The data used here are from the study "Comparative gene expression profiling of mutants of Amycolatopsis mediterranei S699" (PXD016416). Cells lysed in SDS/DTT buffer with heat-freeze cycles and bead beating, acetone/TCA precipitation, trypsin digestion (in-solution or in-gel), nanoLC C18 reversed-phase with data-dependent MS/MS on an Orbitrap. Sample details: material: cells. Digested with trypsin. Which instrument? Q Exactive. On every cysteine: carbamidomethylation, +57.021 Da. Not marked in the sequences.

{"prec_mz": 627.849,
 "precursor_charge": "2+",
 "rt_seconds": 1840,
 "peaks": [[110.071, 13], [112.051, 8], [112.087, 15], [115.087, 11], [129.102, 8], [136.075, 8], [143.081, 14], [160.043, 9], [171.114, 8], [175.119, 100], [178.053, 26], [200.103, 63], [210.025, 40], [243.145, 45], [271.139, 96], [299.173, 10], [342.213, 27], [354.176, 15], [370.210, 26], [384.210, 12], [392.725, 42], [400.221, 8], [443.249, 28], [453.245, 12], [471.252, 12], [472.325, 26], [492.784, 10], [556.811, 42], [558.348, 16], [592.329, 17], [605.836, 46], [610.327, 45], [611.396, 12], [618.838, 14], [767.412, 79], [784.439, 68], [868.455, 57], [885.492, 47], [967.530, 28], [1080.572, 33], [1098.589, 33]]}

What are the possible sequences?
AAGAVTPEQVRR, probability 0.99

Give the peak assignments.
112.087 immonium R-NH3
115.087 a2
143.081 b2
171.114 internal AV
175.119 y1
200.103 b3
243.145 a4
271.139 b4
299.173 internal AGAV
342.213 a5
370.210 b5
384.210 y6-NH3^2
392.725 y6^2
443.249 y7^2
453.245 b6-H2O
471.252 b6
492.784 y8^2
556.811 y10^2
558.348 y4
592.329 y11^2
610.327 internal PEQVR
618.838 p-H2O^2
767.412 y6-NH3
784.439 y6
868.455 y7-NH3
885.492 y7
967.530 y8-NH3
1080.572 b11

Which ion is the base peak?
The peak at m/z 175.119 comes from y1, that is, the last residue (R), charge 1+.

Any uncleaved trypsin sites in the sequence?
Yes, 1; the enzyme did not cut after R11.

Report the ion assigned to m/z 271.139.
The signal at m/z 271.139 corresponds to b4, namely the first 4 residues (AAGA), charge 1+.

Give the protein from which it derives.
Probable cytosol aminopeptidase (pepA, A0A9R0U7J2), residues 90 to 101.